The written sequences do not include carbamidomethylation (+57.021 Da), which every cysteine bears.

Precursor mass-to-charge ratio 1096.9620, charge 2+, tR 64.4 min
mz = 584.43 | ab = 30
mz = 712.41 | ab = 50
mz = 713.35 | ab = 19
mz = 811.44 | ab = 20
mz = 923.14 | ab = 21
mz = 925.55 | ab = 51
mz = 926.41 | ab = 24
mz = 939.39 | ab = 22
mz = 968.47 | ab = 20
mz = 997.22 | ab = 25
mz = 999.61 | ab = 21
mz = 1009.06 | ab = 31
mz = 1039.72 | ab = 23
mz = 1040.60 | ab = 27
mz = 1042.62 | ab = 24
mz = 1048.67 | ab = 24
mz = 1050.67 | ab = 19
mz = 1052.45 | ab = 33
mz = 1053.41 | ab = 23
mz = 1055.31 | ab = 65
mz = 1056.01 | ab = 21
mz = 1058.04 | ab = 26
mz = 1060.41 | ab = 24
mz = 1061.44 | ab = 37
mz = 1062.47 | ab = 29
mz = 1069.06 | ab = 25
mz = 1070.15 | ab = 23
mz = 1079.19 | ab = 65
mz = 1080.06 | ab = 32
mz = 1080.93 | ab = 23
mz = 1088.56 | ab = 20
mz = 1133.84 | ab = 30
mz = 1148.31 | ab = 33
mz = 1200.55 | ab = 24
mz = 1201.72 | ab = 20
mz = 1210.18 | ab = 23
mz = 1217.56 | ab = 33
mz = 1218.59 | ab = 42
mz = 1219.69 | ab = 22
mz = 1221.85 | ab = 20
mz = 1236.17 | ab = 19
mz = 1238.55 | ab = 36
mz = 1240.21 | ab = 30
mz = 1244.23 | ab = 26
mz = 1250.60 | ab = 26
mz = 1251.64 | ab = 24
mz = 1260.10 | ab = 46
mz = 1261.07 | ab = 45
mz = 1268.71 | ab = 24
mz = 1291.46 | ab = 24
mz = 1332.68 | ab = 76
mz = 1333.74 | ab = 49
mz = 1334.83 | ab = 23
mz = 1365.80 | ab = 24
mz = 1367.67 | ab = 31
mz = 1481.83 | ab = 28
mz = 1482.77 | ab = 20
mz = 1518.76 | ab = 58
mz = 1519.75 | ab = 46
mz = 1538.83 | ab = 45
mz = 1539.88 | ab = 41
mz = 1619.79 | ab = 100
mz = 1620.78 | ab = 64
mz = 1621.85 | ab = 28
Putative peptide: NSDGTVTWDEYNVQMYDR (99%)
Modified residues: none | Elemental formula: C93H133N25O35S | Calculated monoisotopic mass: 2191.9117 Da | Error: -1.0 ppm | Cleavages seen: 8 of 17 | Order not fixed by the main ion series: N1-V6, E10-Y11, M15-R18
Marked peaks: 1619.79 [y12], 1332.68 [y10], 1620.78 [y12 M+1], 1518.76 [y11], 925.55 [y7], 712.41 [y5], 1333.74 [y10 M+1], 1519.75 [y11 M+1], 1217.56 [y9], 584.43 [y4], 1481.83 [b13], 1250.60 [b11-H2O], 1268.71 [b11], 926.41 [y7 M+1], 811.44 [y6], 1482.77 [b13 M+1], 713.35 [y5 M+1]

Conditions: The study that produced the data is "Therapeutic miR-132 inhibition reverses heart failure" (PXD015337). The sample comes from Rattus norvegicus. The sample: material: neonatal rat cardiomyocytes, membrane protein fraction. Enzyme: trypsin. Acquisition instrument: Orbitrap Fusion Lumos. MS2 resolution: low (0.5 m/z tolerance).